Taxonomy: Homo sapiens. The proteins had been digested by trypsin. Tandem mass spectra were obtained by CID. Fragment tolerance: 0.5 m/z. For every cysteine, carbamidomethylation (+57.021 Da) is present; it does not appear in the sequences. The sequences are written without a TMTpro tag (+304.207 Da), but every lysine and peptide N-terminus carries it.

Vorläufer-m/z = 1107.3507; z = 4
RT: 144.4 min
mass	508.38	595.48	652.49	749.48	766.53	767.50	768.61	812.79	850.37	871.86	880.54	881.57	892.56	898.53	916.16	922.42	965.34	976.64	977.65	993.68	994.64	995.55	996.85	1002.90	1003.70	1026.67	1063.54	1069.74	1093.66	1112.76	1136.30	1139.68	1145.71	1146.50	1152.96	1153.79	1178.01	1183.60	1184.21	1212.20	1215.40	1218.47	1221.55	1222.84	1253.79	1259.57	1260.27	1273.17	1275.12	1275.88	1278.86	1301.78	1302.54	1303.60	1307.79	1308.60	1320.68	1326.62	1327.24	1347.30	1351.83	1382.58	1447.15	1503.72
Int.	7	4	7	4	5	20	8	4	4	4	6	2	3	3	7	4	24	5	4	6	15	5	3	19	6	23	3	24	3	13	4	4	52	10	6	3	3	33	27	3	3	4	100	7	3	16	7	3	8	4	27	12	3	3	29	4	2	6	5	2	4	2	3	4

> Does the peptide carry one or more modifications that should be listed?
No, none.

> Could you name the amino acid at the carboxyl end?
K, that is, lysine.

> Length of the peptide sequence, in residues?
Its length is 34 residues.

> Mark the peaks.
y2 (508.38), y3 (595.48), y4 (652.49), y5 (766.53), y7 (993.68), y9 (1221.55), b22 3+ (965.34), b23 3+ (1002.90), b24 3+ (1026.67), b25 3+ (1069.74), b27 3+ (1145.71), b28 3+ (1183.60), y5-NH3 (749.48)

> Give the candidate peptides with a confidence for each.
- TIGTKPVAHIDQFTADMLGSAELAEEVNLNGSGK (very strong)

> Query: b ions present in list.
b22, b23, b24, b25, b27 and b28.

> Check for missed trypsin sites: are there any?
None.

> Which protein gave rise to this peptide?
T-complex protein 1 subunit delta (CCT4, P50991), residues 339 to 372.

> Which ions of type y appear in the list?
y2, y3, y4, y5, y7 and y9.